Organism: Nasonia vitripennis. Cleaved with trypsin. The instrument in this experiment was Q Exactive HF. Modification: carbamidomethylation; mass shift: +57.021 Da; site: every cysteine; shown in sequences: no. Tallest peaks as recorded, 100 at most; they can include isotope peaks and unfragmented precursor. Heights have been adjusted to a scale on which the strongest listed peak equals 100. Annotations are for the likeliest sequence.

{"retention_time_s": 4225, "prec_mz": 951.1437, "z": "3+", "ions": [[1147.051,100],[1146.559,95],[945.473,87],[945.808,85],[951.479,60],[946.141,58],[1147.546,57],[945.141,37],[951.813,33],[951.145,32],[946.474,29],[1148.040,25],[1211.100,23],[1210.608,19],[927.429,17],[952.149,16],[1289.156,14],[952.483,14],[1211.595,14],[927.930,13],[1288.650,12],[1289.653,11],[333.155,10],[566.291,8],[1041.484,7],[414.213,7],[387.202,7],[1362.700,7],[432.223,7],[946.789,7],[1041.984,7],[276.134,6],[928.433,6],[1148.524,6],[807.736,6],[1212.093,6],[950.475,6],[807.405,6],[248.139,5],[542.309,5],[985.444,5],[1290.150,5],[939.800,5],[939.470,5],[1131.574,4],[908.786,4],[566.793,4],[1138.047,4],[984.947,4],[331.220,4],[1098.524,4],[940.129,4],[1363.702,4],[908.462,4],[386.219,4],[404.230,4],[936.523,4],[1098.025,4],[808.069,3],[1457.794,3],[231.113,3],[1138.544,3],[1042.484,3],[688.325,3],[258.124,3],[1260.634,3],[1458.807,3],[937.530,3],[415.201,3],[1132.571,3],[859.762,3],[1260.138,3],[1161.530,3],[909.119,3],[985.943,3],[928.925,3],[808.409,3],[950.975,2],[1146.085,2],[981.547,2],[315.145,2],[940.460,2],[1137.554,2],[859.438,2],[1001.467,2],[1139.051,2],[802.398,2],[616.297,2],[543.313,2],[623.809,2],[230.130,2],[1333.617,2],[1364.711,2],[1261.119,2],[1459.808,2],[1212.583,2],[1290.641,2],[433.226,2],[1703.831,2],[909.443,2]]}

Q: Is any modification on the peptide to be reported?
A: No modification to report.

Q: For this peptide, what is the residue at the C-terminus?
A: Arginine [R].

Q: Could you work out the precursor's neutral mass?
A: 2850.409 Da, calculated as (m/z − 1.00728) × 3.

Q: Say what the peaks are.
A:
331.22: y2 +RR
1131.57: y9
566.29: y9^2+
623.81: y10^2+ +D
688.33: y11^2+ +E
927.43: y15^2+
984.95: y16^2+ +D
1041.48: y17^2+ +L
1098.03: y18^2+ +I
1146.56: y19^2+ +P
1210.61: y20^2+ +K
1260.14: y21^2+ +V
1288.65: y22^2+ +G
859.44: y22^3+
276.13: b2 +QF
333.16: b3 +G
432.22: b4 +V
1261.12: b22^2+
1001.47: y8-NH3
1137.55: y19-H2O^2+
1138.05: y19-NH3^2+
258.12: b2-H2O
315.15: b3-H2O
414.21: b4-H2O
415.20: b4-NH3
542.31: b5-H2O
981.55: b9-NH3
1703.83: b15-NH3
908.46: b16-H2O^2+
248.14: a2
404.23: a4
945.14: precursor-H2O^3+
945.47: precursor-NH3^3+
951.15: precursor^3+
433.23: b4 M+1
543.31: b5-H2O M+1
566.79: y9^2+ M+1
927.93: y15^2+ M+1
928.43: y15^2+ M+2
945.81: precursor-NH3^3+ M+1
946.14: precursor-NH3^3+ M+2
946.47: precursor-NH3^3+ M+3
951.48: precursor^3+ M+1
951.81: precursor^3+ M+2
952.15: precursor^3+ M+3
985.44: y16^2+ M+1
985.94: y16^2+ M+2
1041.98: y17^2+ M+1
1042.48: y17^2+ M+2
1098.52: y18^2+ M+1
1132.57: y9 M+1
1138.54: y19-NH3^2+ M+1
1139.05: y19-NH3^2+ M+2
1147.05: y19^2+ M+1
1147.55: y19^2+ M+2
1148.04: y19^2+ M+3
1211.10: y20^2+ M+1
1211.60: y20^2+ M+2
1212.09: y20^2+ M+3
1260.63: y21^2+ M+1
1289.16: y22^2+ M+1
1289.65: y22^2+ M+2
1290.15: y22^2+ M+3

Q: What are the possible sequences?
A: QFGVKPILDYSVEEDITQEEAERR [0.99]